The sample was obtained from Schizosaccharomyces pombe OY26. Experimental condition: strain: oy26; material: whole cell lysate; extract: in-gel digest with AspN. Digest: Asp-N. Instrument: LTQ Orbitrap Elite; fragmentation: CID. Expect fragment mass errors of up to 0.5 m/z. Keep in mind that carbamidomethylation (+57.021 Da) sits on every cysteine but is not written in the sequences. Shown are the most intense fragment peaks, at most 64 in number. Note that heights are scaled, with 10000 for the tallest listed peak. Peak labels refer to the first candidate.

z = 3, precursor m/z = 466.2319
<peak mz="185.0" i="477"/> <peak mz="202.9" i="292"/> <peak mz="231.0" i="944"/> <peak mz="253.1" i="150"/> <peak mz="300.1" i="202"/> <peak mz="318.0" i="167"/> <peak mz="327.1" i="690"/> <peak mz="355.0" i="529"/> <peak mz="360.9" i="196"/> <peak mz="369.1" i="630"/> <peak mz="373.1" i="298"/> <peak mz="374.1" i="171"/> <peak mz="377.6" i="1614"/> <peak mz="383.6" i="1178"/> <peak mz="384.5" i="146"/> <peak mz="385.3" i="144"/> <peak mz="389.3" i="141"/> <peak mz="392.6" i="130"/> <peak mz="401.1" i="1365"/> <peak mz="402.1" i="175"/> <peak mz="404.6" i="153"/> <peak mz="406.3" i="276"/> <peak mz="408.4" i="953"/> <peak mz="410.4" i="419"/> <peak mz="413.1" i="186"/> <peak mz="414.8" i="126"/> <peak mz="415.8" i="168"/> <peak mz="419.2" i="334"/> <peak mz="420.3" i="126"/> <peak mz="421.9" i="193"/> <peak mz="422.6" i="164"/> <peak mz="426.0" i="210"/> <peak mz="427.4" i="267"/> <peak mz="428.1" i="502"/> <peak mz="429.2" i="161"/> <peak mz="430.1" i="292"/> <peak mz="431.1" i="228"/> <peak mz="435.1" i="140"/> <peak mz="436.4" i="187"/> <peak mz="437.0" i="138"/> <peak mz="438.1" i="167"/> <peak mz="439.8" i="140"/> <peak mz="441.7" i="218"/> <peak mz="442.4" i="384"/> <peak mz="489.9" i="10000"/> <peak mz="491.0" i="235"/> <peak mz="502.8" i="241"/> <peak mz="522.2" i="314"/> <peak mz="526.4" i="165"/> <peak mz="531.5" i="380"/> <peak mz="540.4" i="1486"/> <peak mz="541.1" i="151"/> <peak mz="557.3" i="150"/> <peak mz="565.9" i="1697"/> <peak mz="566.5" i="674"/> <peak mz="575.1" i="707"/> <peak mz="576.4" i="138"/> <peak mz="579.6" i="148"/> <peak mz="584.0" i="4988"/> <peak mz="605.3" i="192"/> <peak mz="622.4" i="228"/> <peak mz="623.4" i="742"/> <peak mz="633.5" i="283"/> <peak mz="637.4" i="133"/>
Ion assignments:
- 231.0: b2
- 300.1: b3-H2O
- 383.6: y6^2 or y10-H2O^3
- 401.1: b4-H2O
- 402.1: b4-H2O+i
- 419.2: b4
- 420.3: b4+i
- 489.9: y8^2
- 540.4: y9^2
- 584.0: y10^2
Top hit: DDSTPDRPQPRL
Confidence: 99%
Alternatives: none
Mods: none; Calculated monoisotopic mass: 1395.6743 Da; Cleavages seen: 3 of 11; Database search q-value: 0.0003; Source protein: Aspartate-semialdehyde dehydrogenase (hom2, P78780); Organism: Schizosaccharomyces pombe; Observed mass: 1395.674 Da; Residues whose order the peaks leave open: P5-L12